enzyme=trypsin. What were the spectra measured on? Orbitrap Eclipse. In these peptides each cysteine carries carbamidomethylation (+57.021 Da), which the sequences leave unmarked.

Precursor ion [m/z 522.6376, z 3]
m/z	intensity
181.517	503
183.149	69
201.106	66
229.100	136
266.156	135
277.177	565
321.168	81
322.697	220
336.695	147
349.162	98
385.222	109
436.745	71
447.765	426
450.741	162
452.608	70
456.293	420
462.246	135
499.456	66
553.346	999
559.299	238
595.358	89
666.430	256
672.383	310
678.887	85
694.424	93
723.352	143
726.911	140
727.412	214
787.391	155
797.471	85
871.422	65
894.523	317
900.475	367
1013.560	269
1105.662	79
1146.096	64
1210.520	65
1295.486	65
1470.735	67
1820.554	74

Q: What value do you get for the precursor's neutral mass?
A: 1564.891 Da = 3 × (m/z − 1.00728).

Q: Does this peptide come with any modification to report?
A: No, nothing to report.

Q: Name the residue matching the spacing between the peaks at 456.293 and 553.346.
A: Subtraction gives 97.053, which matches the residue mass of proline (P) (97.053).

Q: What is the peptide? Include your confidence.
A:
1. LPGGHPLPMLPPLAR	0.99

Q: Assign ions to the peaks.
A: 183.149 (a(2)); 201.106 (int. PM-CO); 229.100 (int. PM); 277.177 (y(5)++); 336.695 (b(7)++); 349.162 (int. PGGH); 385.222 (b(8)++); 447.765 (y(8)++); 450.741 (b(9)++); 456.293 (y(4)); 462.246 (b(5)); 553.346 (y(5)); 559.299 (b(6)); 666.430 (y(6)); 672.383 (b(7)); 726.911 (y(14)++); 727.412 (y(14)++ isotope); 797.471 (y(7)); 894.523 (y(8)); 900.475 (b(9)); 1013.560 (b(10))

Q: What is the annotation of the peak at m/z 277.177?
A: m/z 277.177: y(5)++, the last 5 residues (PPLAR), charge 2+.